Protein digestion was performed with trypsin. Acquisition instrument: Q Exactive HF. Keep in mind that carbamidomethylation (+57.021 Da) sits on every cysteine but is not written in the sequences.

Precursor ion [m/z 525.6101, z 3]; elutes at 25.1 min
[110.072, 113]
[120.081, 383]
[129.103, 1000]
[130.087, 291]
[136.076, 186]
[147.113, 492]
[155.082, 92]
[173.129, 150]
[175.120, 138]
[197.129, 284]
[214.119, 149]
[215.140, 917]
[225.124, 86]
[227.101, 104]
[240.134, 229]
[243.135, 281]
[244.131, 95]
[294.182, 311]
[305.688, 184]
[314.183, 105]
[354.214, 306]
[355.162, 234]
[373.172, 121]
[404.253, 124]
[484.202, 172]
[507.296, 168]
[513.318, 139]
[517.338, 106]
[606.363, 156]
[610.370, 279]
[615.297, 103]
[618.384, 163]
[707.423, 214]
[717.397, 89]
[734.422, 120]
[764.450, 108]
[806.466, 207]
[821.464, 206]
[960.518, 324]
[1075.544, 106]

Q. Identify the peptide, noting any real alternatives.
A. LEEKDPEQVNVFK [99%]

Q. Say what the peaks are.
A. imm(F) at 120.08, y1-H2O at 129.10, y1-NH3 at 130.09, y1 at 147.11, y3++ at 197.13, internal VN at 214.12, a2 at 215.14, b2-H2O at 225.12, internal PE at 227.10, b2 at 243.14, internal KD at 244.13, y2 at 294.18, internal PEQ at 355.16, internal EKD at 373.17, y4 at 507.30, y5 at 606.36, b5 at 615.30, y6-NH3 at 717.40, y6 at 734.42, y8 at 960.52, y9 at 1075.54

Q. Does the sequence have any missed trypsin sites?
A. 1 found, after K4.

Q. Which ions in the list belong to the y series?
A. y1, y2, y3, y4, y5, y6, y8 and y9.

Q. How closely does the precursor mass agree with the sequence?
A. With a calculated m/z of 525.6069, the error comes to +6.1 ppm.